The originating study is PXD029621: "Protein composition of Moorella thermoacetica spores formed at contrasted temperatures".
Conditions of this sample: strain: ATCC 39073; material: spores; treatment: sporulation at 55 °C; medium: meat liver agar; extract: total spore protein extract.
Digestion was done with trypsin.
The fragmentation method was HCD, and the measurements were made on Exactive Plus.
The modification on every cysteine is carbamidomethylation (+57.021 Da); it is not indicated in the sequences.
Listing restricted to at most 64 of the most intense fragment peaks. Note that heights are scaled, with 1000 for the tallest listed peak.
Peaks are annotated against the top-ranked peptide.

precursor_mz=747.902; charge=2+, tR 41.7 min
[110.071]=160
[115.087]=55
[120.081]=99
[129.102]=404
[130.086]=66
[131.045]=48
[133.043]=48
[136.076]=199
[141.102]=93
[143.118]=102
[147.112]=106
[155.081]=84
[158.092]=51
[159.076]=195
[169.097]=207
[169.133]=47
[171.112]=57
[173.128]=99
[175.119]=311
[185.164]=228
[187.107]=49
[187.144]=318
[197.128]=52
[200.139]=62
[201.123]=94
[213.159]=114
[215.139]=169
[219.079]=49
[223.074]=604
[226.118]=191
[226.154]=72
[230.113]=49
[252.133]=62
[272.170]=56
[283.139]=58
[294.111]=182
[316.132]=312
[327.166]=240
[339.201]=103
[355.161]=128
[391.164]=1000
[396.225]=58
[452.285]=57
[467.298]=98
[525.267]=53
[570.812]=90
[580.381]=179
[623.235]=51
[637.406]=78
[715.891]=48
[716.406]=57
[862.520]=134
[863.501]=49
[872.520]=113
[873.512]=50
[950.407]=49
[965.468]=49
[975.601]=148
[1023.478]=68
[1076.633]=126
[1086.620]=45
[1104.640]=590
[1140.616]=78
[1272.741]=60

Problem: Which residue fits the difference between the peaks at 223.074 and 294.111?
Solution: A gap of 71.037 fits alanine (A), residue mass 71.037.

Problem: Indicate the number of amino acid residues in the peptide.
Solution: Number of residues: 14.

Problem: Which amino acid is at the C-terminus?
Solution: Glycine, G.

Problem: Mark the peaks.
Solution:
223.074: y(2) +M[Oxidation]G
294.111: y(3) +A
391.164: y(4) +P
226.154: b(2) +KP
467.298: b(4) +QI
580.381: b(5) +I
637.406: b(6) +G
862.520: b(8) +PQ
975.601: b(9) +I
1104.640: b(10) +E
1272.741: b(12) +PA
159.076: y(2)-CH4SO
230.113: y(3)-CH4SO
327.166: y(4)-CH4SO
1086.620: b(10)-H2O
283.139: GPQ internal
316.132: PAM[Oxidation] internal
339.201: PQI internal
396.225: IGPQ internal
452.285: PQII internal

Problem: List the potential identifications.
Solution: KPQIIGPQIEPAM[Oxidation]G
Chance of being right: 0.99
Close rivals: none in contention

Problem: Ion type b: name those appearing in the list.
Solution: b2, b4, b5, b6, b8, b9, b10 and b12.

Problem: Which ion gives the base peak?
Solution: Identity of m/z 391.164: y(4) - the last 4 residues (PAMG), charge 1+.

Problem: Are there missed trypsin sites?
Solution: There are none.